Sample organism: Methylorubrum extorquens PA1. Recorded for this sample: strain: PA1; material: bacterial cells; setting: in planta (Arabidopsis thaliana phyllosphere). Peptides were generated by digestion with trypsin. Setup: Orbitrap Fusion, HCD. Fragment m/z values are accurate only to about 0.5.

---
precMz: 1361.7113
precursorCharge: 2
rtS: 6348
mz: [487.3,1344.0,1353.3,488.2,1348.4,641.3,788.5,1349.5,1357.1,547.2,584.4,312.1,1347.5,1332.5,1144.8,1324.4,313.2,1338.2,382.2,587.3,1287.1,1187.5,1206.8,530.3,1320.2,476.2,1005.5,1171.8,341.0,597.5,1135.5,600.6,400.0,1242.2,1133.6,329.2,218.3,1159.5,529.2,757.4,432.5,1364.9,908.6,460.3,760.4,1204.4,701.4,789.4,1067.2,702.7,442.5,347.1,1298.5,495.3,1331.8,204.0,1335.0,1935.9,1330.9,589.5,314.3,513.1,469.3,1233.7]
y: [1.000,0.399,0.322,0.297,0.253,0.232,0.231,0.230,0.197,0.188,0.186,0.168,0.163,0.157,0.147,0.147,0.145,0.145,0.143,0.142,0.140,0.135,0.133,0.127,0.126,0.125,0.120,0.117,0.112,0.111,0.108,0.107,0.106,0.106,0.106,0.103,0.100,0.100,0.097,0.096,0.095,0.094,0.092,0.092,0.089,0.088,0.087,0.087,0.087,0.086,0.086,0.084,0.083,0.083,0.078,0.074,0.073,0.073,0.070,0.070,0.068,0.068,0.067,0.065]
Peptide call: AIQEAAGFPVPVEVAWDQITLPGDAK
Assignment confidence: probable
Also possible: none found
Matched intensity: 30%; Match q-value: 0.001; Protein: Uncharacterized protein (TK0001_4725, A0A2N9AVP1); Residues: 48-73; Taxon: Methylorubrum extorquens; Observed mass: 2721.408 Da; Order taken from the database: A1-E4, P9-I19, P22-D24, A25-K26
Peak labels: 218.3 -> y2, 442.5 -> b4, 469.3 -> y5-18, 487.3 -> y5, 488.2 -> y5 M+1, 495.3 -> b5-18, 513.1 -> b5, 584.4 -> b6, 600.6 -> y6, 641.3 -> b7, 701.4 -> y7, 760.4 -> a8, 788.5 -> b8, 789.4 -> b8 M+1